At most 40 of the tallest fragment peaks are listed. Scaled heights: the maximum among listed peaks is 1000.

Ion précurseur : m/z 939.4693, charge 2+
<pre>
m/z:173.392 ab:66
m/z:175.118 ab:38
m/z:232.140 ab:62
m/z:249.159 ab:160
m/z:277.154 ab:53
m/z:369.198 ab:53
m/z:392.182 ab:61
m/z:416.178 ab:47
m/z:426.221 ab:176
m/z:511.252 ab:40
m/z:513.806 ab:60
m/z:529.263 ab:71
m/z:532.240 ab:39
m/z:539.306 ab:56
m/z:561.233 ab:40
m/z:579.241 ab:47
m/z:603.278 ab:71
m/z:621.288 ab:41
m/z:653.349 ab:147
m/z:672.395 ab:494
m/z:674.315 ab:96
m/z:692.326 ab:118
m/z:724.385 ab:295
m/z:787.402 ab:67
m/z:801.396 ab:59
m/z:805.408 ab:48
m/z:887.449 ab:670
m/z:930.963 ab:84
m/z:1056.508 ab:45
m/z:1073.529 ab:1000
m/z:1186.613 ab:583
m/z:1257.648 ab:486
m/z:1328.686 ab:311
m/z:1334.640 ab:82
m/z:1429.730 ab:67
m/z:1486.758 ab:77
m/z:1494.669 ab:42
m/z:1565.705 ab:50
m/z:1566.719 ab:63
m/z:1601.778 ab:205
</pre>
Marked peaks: 175.12 (y1 +R), 232.14 (y2 +G), 369.20 (y3 +H), 426.22 (y4 +G), 539.31 (y5 +I), 653.35 (y6 +N), 724.39 (y7 +A), 887.45 (y8 +Y), 1073.53 (y9 +W), 1186.61 (y10 +L), 1257.65 (y11 +A), 1328.69 (y12 +A), 1429.73 (y13 +T), 1486.76 (y14 +G), 1601.78 (y15 +D), 801.40 (y15^2), 277.15 (b2 +YL), 392.18 (b3 +D), 621.29 (b6 +GTA), 692.33 (b7 +A), 805.41 (b8 +L), 1056.51 (y9-NH3), 532.24 (b5-H2O), 603.28 (b6-H2O), 674.32 (b7-H2O), 787.40 (b8-H2O), 249.16 (a2), 930.96 (precursor-NH3^2)
Proposed sequence: YLDGTAALWYANIGHGR
Assignment confidence: 99%
Other contenders: none close
PTMs: none; Elemental formula: C86H124N24O24; Precursor error: +1.1 ppm; Share of listed intensity explained: 82%; Cleavages seen: 15 of 16; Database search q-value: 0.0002; Taxon: Ferrimicrobium acidiphilum; Precursor neutral mass: 1876.924 Da; Residues the ladder does not order: Y1-L2

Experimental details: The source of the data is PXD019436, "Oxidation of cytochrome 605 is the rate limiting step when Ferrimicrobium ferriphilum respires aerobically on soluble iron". In terms of species, the sample is from Ferrimicrobium acidiphilum DSM 19497. Conditions of this sample: run type: fraction series; strain: DSM 19497; material: cells; fraction: basic reverse phase fraction 03. Peptides were generated by digestion with trypsin. Fragmentation: HCD; instrument: Orbitrap Fusion.